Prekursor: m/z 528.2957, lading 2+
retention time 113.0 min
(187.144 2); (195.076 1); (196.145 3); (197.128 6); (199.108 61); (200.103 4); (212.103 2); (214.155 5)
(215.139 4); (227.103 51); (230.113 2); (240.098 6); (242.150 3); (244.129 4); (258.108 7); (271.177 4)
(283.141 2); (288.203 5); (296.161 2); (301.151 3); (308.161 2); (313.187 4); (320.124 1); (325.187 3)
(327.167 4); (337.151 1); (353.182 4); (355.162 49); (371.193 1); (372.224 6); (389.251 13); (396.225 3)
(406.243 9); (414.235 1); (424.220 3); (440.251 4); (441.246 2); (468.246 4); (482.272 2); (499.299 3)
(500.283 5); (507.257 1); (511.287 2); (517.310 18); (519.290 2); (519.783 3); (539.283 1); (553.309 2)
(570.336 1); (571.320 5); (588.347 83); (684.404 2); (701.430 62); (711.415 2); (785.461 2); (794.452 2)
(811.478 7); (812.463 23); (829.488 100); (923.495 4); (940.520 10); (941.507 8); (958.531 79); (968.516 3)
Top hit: PEQIAQTLR
P(correct): 99%
Precursor mass error: -0.2 ppm | Bonds covered: 7 of 8 | Protein's organism: Chlorobaculum tepidum | Residues the ladder does not order: L8-R9
Assigned peaks:
TL-CO internal: 187.144
TL-H2O internal: 197.128
a2: 199.108
AQ internal: 200.103
QT-H2O internal: 212.103
QI-CO internal: 214.155
TL internal: 215.139
b2: 227.103
QT internal: 230.113
EQ-H2O internal: 240.098
QI internal: 242.150
EQ internal: 258.108
y2-NH3: 271.177
AQT-H2O internal: 283.141
y2: 288.203
AQT internal: 301.151
QIA internal: 313.187
a3: 327.167
b3-H2O: 337.151
EQI-H2O internal: 353.182
b3: 355.162
EQI internal: 371.193
y3-NH3: 372.224
y3: 389.251
y7-H2O^2: 406.243
IAQT internal: 414.235
a4: 440.251
QIAQ internal: 441.246
b4: 468.246
y4-H2O: 499.299
y4-NH3: 500.283
a5: 511.287
y4: 517.310
precursor-H2O^2: 519.290
precursor-NH3^2: 519.783
b5: 539.283
y5-H2O: 570.336
y5-NH3: 571.320
y5: 588.347
y6-NH3: 684.404
y6: 701.430
y7-H2O: 811.478
y7-NH3: 812.463
y7: 829.488
y8-H2O: 940.520
y8-NH3: 941.507
y8: 958.531

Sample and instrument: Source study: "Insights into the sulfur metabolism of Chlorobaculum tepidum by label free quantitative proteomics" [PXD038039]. The sample material stems from Chlorobaculum tepidum TLS. Sample conditions: material: whole cell lysate; time: 20 hours post incubation. The proteins were cleaved with trypsin. Fragmentation: HCD.